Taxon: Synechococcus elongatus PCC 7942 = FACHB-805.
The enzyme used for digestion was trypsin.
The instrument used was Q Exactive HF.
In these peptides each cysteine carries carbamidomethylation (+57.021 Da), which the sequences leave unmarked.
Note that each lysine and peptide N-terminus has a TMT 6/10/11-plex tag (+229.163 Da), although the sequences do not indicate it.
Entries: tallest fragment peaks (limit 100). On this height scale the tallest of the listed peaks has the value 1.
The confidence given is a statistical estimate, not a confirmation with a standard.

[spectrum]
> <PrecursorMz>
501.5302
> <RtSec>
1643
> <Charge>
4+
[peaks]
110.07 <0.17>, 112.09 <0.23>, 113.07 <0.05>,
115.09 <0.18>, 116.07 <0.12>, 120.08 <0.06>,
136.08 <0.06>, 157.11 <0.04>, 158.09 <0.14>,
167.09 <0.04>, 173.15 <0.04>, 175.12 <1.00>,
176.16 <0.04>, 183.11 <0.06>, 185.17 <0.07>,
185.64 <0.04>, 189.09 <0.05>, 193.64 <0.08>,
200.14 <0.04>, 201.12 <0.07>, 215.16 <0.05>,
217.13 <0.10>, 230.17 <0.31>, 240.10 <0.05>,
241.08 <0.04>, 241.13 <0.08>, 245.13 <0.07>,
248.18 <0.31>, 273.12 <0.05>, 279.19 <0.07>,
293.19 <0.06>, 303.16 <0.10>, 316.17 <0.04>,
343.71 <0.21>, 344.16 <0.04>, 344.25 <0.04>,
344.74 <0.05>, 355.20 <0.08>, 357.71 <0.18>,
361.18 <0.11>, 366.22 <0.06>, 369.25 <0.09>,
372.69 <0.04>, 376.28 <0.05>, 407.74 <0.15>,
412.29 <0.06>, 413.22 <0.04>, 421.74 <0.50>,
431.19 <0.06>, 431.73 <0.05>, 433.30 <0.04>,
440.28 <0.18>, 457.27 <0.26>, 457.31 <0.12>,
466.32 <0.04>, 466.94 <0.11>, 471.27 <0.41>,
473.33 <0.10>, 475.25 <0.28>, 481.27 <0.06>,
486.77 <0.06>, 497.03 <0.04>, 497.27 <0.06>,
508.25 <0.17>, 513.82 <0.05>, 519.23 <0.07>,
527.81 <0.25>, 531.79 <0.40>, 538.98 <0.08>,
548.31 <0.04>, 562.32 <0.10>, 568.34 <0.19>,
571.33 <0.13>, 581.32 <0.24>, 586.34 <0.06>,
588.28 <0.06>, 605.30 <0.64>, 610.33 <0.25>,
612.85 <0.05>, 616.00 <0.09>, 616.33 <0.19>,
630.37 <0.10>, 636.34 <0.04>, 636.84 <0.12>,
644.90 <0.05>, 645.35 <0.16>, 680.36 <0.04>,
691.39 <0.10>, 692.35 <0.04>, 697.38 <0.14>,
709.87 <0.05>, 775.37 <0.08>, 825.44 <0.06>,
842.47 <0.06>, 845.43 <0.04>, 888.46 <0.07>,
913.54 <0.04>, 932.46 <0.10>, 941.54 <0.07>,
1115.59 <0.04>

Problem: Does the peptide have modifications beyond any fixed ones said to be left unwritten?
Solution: Nope.

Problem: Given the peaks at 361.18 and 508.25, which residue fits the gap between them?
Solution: Gap 147.07: phenylalanine (F), residue mass 147.07.

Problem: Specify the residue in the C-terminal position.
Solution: The residue is arginine (R).

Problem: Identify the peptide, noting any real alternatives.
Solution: RAQEQVLSTRPFADR - firm

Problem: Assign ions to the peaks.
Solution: {"175.12": "y1", "361.18": "y3", "508.25": "y4", "605.30": "y5", "303.16": "y5²⁺", "431.73": "y7²⁺", "475.25": "y8²⁺", "531.79": "y9²⁺", "581.32": "y10²⁺", "645.35": "y11²⁺", "709.87": "y12²⁺", "193.64": "b1²⁺", "457.31": "b2", "293.19": "b3²⁺", "357.71": "b4²⁺", "842.47": "b5", "421.74": "b5²⁺", "941.54": "b6", "471.27": "b6²⁺", "527.81": "b7²⁺", "571.33": "b8²⁺", "466.94": "b10³⁺", "548.31": "b12³⁺", "610.33": "b14³⁺", "157.11": "y1-H2O", "158.09": "y1-NH3", "273.12": "y2-NH3", "344.16": "y3-NH3", "588.28": "y5-NH3", "372.69": "y6-NH3²⁺", "845.43": "y7-NH3", "932.46": "y8-NH3", "636.34": "y11-H2O²⁺", "636.84": "y11-NH3²⁺", "440.28": "b2-NH3", "568.34": "b3-NH3", "697.38": "b4-NH3", "825.44": "b5-NH3", "413.22": "b5-NH3²⁺", "562.32": "b8-H2O²⁺", "612.85": "b9-H2O²⁺", "691.39": "b10-NH3²⁺", "913.54": "a6", "497.03": "p-H2O⁴⁺", "497.27": "p-NH3⁴⁺", "183.11": "internal LS-H2O", "189.09": "internal ST", "201.12": "internal LS", "217.13": "internal PF-CO", "245.13": "internal PF", "316.17": "internal PFA", "431.19": "internal PFAD", "112.09": "immonium R-NH3", "120.08": "immonium F", "230.17": "intact tag"}

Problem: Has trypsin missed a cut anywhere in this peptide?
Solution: 1, after R1.